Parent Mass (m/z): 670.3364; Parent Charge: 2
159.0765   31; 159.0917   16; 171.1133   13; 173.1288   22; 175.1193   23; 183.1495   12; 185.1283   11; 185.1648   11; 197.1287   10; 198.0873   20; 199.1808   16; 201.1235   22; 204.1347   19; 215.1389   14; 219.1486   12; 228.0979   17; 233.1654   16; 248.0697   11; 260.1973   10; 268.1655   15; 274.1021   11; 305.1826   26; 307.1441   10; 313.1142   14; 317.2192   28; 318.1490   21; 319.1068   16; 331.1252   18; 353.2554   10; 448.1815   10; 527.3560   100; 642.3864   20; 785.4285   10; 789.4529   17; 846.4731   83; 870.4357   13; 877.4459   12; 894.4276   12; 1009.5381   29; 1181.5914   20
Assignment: GTGDYGFDPLGLK - confident
Mods: none | Molecular formula: C61H90N14O20 | Monoisotopic mass: 1338.6456 Da | Backbone bonds with an ion: 8 of 12 | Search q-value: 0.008 | Precursor neutral mass: 1338.658 Da
Labelled peaks: {"b2": 159.0765, "LG internal": 171.1133, "b3-18": 198.0873, "y2": 260.1973, "PLG internal": 268.1655, "TGD internal": 274.1021, "b4-18": 313.1142, "y3": 317.2192, "b4": 331.1252, "y5": 527.3560, "y6": 642.3864, "y7": 789.4529, "y8": 846.4731, "y9": 1009.5381, "y11": 1181.5914}

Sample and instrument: The digest was prepared with trypsin. Instrument used: Q Exactive.